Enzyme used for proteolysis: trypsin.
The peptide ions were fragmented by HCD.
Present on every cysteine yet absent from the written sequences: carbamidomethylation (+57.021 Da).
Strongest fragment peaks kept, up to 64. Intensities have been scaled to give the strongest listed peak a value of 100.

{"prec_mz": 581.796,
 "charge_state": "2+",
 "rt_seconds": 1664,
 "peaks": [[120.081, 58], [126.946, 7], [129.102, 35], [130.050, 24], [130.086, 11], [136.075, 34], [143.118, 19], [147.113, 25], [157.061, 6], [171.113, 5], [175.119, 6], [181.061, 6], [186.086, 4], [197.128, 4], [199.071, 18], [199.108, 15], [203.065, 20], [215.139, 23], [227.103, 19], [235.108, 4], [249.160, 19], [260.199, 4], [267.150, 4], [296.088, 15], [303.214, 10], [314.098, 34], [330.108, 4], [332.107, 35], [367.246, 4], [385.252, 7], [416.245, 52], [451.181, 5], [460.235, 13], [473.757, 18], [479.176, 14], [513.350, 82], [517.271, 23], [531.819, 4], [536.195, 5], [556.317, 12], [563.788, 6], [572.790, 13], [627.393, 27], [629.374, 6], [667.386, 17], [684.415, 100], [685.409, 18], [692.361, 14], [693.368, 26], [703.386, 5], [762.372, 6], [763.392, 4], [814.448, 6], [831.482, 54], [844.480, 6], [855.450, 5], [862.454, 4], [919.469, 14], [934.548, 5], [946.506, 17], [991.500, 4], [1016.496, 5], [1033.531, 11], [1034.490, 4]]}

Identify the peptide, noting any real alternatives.
(ac)-SSDFGNPLRK
Conf.: 0.99

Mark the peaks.
immonium F	120.081
y1-H2O	129.102
b1	130.050
y1-NH3	130.086
y1	147.113
b2-H2O	199.071
internal SD	203.065
y2	303.214
b3-H2O	314.098
b3	332.107
internal PLR	367.246
y7++	416.245
a4	451.181
y8++	473.757
b4	479.176
y4	513.350
y9++	517.271
b5	536.195
parent-H2O++	572.790
y5	627.393
y6-NH3	667.386
y6	684.415
y7-NH3	814.448
y7	831.482
y8	946.506
y9	1033.531

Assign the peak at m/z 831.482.
m/z 831.482, ion y7, the last 7 residues (FGNPLRK), charge 1+.

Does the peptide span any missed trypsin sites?
The count is 1, after R9.

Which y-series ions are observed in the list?
y1, y2, y4, y5, y6, y7, y8 and y9.

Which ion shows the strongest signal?
The ion at m/z 684.415 is y6, corresponding to the last 6 residues (GNPLRK), charge 1+.